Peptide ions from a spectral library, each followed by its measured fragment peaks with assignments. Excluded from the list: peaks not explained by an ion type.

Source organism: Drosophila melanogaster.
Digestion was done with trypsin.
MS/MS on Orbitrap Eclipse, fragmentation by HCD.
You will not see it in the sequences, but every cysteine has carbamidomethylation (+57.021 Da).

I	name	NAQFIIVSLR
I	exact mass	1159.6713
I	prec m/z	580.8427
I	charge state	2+
120.08 (37.1) (immonium F)
158.09 (29.1) (a2)
173.13 (6.9) (int SL-CO)
175.12 (15.6) (y1)
185.16 (9.7) (int IV-CO)
186.09 (18.0) (b2)
187.11 (5.1) (int VS)
199.18 (12.7) (int II-CO)
200.10 (7.2) (int AQ)
201.12 (6.4) (int SL)
213.16 (3.9) (int IV)
227.18 (14.0) (int II)
248.14 (5.0) (int QF-CO)
276.13 (5.5) (int QF)
288.20 (4.1) (y2)
297.12 (13.1) (b3-NH3)
314.15 (38.4) (b3)
358.21 (5.2) (y3-NH3)
375.24 (19.8) (y3)
389.22 (4.0) (int QFI)
461.21 (13.7) (b4)
474.30 (31.8) (y4)
479.30 (16.7) (y8-H2O²⁺)
587.39 (68.0) (y5)
700.47 (70.9) (y6)
847.54 (100.0) (y7)
958.57 (8.3) (y8-NH3)
975.60 (41.5) (y8)
Posterior probability: 99%

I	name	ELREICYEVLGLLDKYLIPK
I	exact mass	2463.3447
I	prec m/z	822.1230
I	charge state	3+
171.11 (4.5) (int LG)
226.15 (15.8) (y2-H2O)
244.17 (100.0) (y2)
284.20 (5.7) (int LGL)
357.25 (6.3) (y3)
470.33 (4.6) (y4)
518.33 (9.4) (int KYLI)
520.28 (5.9) (int LDKY)
547.25 (9.8) (b8²⁺)
596.79 (12.2) (b9²⁺)
641.36 (5.4) (b5)
681.84 (5.5) (b11²⁺)
801.39 (9.9) (b6)
876.52 (7.3) (y7)
964.45 (14.8) (b7)
989.60 (8.7) (y8)
998.01 (14.0) (b16²⁺)
1054.55 (12.6) (b17²⁺)
1065.51 (4.7) (a8)
1093.49 (39.6) (b8)
1111.11 (6.6) (b18²⁺)
1111.60 (13.0) (b18²⁺ M+1)
1159.71 (17.8) (y10)
1192.56 (41.0) (b9)
1272.79 (8.6) (y11)
1305.64 (18.5) (b10)
1362.67 (19.6) (b11)
1475.75 (11.6) (b12)
1588.84 (11.7) (b13)
1703.87 (9.0) (b14)
Posterior probability: 98%